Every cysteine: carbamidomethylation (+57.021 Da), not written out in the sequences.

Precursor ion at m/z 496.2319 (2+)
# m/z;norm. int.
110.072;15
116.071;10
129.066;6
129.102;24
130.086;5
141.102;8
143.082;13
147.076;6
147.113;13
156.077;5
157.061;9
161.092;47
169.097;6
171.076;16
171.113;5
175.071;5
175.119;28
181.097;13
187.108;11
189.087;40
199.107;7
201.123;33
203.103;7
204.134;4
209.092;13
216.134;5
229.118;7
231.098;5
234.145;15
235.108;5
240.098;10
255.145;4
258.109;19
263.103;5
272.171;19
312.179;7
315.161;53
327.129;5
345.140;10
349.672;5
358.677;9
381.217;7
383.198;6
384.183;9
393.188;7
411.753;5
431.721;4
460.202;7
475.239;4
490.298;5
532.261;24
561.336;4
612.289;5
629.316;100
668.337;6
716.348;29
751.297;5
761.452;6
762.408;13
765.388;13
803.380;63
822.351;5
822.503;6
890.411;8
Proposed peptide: TSSSPGYHR
Reliability: secure, 99%
Error: -2.7 ppm; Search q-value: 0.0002; From protein: WD40/YVTN repeat-like-containing domain (A0A0F7SN23); Location: 380-388; Neutral mass: 990.449 Da; Residues the ladder does not order: none
Identified fragments:
y5	629.32
y7	803.38
y5 2+	315.16
a2	161.09
b2	189.09
y6	716.35
y1	175.12
y4	532.26
b3-H2O	258.11
b2-H2O	171.08
immonium H	110.07
b4-H2O	345.14
y6 2+	358.68
internal-SS-H2O	157.06
y8	890.41
y2	312.18
y7-H2O 2+	393.19
b5	460.20
internal-SS-CO	147.08
y6-H2O 2+	349.67
y5-NH3	612.29
internal-SS	175.07
y3	475.24

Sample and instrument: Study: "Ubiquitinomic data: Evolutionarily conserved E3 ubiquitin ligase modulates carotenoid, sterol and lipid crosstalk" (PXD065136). Source organism: Phaffia rhodozyma. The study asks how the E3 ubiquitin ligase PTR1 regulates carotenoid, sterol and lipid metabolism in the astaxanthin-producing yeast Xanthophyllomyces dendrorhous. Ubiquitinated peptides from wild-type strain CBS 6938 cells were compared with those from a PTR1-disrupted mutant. Conditions of this sample: strain: CBS 6938; genotype: wild type; material: cells; time: 12 h culture; extract: K-ε-GG ubiquitin remnant peptide enrichment. The proteins had been digested by trypsin. Instrument and fragmentation method: Q Exactive HF-X, HCD.